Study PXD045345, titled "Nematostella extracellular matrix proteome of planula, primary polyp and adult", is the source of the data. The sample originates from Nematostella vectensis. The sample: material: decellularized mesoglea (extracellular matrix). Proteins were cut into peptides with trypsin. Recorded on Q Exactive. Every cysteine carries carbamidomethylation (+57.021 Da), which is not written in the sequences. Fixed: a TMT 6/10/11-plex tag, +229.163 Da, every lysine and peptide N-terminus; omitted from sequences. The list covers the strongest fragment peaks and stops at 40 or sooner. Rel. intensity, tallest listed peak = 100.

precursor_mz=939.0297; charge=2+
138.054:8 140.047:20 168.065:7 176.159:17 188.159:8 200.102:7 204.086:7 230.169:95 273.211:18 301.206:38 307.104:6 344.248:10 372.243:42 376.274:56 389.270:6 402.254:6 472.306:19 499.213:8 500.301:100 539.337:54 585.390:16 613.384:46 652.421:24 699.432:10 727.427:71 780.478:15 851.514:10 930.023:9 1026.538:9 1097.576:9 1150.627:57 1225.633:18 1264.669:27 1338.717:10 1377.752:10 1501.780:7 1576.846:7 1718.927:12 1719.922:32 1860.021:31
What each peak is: int AQ = 200.102; whole tag = 230.169; a1 = 273.211; b1 = 301.206; a2 = 344.248; b2 = 372.243; y1 = 376.274; a3 = 472.306; int PDSAQ = 499.213; b3 = 500.301; y2 = 539.337; a4 = 585.390; b4 = 613.384; y3 = 652.421; a5 = 699.432; b5 = 727.427; y4 = 780.478; y5 = 851.514; parent-H2O²⁺ = 930.023; b8 = 1026.538; b9 = 1097.576; y8 = 1150.627; b10 = 1225.633; y9 = 1264.669; b11 = 1338.717; y10 = 1377.752; b12 = 1501.780; y12 = 1576.846
Shortlist:
1) AAQINPDSAQIYK, probability 99%
Modified residues: only the fixed ones
Chemical formula: C78[13C]8H139N19[15N]2O25
Matched intensity: 83%
Bonds covered: 10 of 12
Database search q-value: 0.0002
Order not shown by the fragments: P6-S8